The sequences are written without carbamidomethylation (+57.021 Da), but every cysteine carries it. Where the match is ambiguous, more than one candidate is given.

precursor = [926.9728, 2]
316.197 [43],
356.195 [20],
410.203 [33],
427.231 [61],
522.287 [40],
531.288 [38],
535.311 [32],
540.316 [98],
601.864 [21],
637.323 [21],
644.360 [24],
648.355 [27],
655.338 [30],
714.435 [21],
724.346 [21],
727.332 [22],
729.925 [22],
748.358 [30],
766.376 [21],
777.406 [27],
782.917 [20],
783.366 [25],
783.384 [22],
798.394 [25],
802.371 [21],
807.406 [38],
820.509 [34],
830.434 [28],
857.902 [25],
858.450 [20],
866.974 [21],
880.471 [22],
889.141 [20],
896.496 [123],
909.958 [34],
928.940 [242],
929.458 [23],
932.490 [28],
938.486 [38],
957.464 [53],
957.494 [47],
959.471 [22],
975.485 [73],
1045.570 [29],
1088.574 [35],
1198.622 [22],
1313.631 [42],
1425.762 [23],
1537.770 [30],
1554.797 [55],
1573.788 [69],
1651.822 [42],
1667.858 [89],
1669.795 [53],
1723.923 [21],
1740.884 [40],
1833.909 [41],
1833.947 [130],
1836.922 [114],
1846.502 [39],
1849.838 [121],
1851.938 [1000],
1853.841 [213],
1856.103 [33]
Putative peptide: ANLQIDQIN[Ammonia-loss]TDLNLER, tentative, 50% or ANLQIDQ[Ammonia-loss]INTDLNLER, doubtful, 20%
Localization is not certain.
Observed mass: 1851.931 Da
Matched peaks (top candidate): 356.195 internal NLQ, 410.203 b4-NH3, 427.231 b4, 531.288 y4, 540.316 b5, 637.323 b6-H2O, 644.360 y5, 655.338 b6, 766.376 b7-NH3, 783.384 b7, 896.496 b8, 957.464 y8, 975.485 b9-H2O, 1198.622 y10, 1313.631 y11, 1537.770 y13-NH3, 1554.797 y13, 1667.858 y14

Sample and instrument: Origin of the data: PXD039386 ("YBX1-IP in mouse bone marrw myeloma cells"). The origin of the sample is Mus musculus. Sample conditions: material: bone marrow myeloma cells; treatment: immunoprecipitation with anti-YBX1 antibody; extract: YBX1 immunoprecipitate, in-gel trypsin digest. The protein sample was treated with trypsin for digestion. Fragmentation: CID; instrument: Q Exactive HF.